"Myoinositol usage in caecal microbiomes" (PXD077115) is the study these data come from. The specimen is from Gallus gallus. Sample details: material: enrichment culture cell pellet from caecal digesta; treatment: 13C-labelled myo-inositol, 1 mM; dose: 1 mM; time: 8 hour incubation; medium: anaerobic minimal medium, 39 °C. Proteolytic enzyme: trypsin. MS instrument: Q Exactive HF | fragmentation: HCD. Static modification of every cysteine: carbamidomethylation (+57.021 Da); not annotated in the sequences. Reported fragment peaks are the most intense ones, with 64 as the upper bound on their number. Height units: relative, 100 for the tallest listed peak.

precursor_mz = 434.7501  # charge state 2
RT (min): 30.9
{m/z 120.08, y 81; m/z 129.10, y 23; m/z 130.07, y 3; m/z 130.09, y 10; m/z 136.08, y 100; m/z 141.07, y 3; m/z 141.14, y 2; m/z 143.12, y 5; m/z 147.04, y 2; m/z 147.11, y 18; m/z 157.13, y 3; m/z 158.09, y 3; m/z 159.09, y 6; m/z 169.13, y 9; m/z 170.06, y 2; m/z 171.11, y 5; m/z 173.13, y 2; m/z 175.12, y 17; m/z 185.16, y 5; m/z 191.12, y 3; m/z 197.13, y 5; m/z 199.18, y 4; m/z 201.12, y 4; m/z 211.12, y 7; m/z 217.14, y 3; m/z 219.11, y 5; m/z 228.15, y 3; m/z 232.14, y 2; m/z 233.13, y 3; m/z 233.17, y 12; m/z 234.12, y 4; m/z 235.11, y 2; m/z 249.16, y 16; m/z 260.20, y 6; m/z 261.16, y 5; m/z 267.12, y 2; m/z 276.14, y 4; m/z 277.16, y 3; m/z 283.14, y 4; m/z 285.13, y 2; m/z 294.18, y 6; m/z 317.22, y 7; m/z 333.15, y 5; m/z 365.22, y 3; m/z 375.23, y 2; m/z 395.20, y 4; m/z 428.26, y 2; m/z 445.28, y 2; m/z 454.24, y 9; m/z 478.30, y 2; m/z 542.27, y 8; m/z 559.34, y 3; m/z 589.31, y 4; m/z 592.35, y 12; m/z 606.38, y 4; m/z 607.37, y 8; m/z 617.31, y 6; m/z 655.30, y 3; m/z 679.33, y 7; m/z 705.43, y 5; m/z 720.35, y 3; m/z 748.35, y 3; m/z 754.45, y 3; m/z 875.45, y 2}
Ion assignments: {"F immonium": 120.08, "y1-H2O": 129.10, "y1-NH3": 130.09, "Y immonium": 136.08, "int GL-CO": 143.12, "y1": 147.11, "int GL": 171.11, "int LF-CO": 233.17, "a2": 249.16, "y2": 260.20, "int LF": 261.16, "int FQ": 276.14, "b2": 277.16, "y3": 317.22, "int FQG": 333.15, "y4-NH3": 428.26, "y4": 445.28, "y5": 592.35, "y6": 705.43}
Candidate peptides:
#1 YLFQGLK (prob. 99%)
Chemical formula: C43H65N9O10
Calculated mass: 867.4854 Da
Intensity explained: 63%
Bonds covered: 6 of 6